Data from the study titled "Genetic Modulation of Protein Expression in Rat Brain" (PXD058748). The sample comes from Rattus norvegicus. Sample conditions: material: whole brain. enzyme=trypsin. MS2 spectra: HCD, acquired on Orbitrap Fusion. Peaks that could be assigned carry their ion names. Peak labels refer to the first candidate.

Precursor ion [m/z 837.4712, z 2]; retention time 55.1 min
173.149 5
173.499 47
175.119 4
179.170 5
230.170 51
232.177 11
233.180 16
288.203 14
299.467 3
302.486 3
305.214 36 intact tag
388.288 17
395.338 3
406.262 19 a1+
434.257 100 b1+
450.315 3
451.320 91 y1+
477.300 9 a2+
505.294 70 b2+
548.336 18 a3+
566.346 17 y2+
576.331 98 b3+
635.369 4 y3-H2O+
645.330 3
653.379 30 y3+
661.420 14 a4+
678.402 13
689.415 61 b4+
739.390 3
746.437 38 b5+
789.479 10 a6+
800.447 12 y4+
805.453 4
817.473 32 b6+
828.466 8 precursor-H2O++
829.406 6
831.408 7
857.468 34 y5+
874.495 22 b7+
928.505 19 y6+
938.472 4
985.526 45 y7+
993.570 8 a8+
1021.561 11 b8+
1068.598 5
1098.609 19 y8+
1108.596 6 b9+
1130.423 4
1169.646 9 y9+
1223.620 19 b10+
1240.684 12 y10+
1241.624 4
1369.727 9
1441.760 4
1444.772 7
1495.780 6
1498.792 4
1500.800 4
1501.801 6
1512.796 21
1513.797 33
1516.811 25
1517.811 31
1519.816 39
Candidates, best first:
1) (+304.21)-EAALGAGFSDK(+304.21) [very strong]
Chemical formula: C62[13C]14H122N14[15N]4O23
Mass error: -0.2 ppm
Intensity explained: 67%
Backbone bonds with an ion: 10 of 10
Taxon: Rattus norvegicus
Neutral mass: 1672.928 Da
Residues the ladder does not order: none